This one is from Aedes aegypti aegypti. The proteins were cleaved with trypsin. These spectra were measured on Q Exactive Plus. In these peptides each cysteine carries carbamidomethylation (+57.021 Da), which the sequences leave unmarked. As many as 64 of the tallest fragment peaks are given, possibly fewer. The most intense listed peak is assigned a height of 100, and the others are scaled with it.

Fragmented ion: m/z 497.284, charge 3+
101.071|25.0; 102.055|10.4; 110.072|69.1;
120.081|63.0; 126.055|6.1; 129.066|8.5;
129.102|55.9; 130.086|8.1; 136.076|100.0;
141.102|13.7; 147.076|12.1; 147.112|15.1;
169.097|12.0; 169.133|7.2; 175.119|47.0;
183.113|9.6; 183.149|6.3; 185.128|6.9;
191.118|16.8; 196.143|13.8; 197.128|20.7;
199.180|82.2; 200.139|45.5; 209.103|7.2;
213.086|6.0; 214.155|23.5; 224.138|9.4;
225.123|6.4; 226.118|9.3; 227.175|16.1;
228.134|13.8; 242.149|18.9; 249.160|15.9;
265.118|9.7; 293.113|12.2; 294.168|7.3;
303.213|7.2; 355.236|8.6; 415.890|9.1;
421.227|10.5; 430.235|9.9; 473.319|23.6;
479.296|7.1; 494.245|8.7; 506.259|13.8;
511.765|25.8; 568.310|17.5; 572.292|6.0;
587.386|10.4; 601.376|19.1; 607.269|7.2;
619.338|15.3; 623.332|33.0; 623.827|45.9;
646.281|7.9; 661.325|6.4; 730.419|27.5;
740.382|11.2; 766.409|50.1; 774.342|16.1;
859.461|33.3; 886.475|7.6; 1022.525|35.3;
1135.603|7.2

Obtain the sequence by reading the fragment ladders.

The precursor sits at m/z 497.284 with charge 3+, so the neutral mass is 1488.830 Da.

y series, C-terminal residue first, counted from water plus a proton (19.018):
y1 175.119: +156.101 = R
y2 303.213: +128.094 = K
y4 473.319: +170.106 = a gap (could be A + V, or G + L/I, in either order)
y5 601.376: +128.057 = Q
y6 730.419: +129.043 = E
y7 859.461: +129.042 = E
y8 1022.525: +163.064 = Y
y9 1135.603: +113.078 = L/I
Last y ion to MH+: 354.23 = an unread stretch

b fragments, read from the N-terminus, starting with one proton (1.007):
b2 227.175: +226.168 = maybe L/I + L/I
b3 355.236: +128.061 = Q

That gives <226.168>QLYEEQ<170.106>KR; these steps do not settle the rest. L = Leu or Ile.

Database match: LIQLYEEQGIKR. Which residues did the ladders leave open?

- LI: calculated 226.168, observed 226.168
- GI: calculated 170.106, observed 170.106
Calculated mass 1488.830 Da; observed 1488.830 Da.

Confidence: near certain
Fragment ions:
175.12 → y1
303.21 → y2
473.32 → y4
601.38 → y5
730.42 → y6
859.46 → y7
430.24 → y7^2
1022.53 → y8
511.77 → y8^2
1135.60 → y9
568.31 → y9^2
227.18 → b2
355.24 → b3
200.14 → y3-NH3^2
421.23 → y7-H2O^2
623.33 → y10-H2O^2
623.83 → y10-NH3^2
199.18 → a2
214.16 → internal IQ-CO
242.15 → internal IQ
265.12 → internal YE-CO
293.11 → internal YE
101.07 → Imm-Q
102.06 → Imm-E
136.08 → Imm-Y